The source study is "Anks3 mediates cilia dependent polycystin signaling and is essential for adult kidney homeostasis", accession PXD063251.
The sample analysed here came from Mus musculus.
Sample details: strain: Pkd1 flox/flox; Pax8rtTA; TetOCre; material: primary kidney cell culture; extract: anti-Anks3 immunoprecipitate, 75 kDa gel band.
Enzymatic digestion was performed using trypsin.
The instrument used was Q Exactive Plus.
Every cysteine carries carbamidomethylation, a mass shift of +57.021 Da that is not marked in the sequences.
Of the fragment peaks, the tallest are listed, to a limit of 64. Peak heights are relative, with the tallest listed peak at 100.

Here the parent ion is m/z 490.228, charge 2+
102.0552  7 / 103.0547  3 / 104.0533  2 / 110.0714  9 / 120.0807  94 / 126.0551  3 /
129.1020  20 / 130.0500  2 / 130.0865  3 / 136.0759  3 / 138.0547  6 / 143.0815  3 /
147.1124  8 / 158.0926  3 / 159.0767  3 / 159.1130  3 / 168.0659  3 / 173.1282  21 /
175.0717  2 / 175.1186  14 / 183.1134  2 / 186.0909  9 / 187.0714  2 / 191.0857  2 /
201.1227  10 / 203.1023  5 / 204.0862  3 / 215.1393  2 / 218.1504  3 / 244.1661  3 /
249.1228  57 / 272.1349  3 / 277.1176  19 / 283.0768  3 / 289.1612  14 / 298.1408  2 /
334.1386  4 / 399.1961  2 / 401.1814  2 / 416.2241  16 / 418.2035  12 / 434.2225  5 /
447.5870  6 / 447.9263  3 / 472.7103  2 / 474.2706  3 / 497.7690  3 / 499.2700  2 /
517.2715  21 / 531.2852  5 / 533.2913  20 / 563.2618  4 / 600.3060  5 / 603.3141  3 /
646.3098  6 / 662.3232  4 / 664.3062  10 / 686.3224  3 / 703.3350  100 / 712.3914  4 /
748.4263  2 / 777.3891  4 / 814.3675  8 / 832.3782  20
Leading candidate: FEGEVENR (99%)
Modifications: none
Matched intensity: 62%
Backbone bonds with an ion: 7 of 7
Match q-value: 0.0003
Species: Mus musculus
Precursor neutral mass: 978.441 Da
Fragment ions:
* 175.1186 = y1
* 289.1612 = y2
* 418.2035 = y3
* 517.2715 = y4
* 646.3098 = y5
* 703.3350 = y6
* 832.3782 = y7
* 277.1176 = b2
* 334.1386 = b3
* 158.0926 = y1-NH3
* 272.1349 = y2-NH3
* 401.1814 = y3-NH3
* 814.3675 = y7-H2O
* 249.1228 = a2
* 159.0767 = EG-CO internal
* 187.0714 = EG internal
* 102.0552 = imm. E
* 120.0807 = imm. F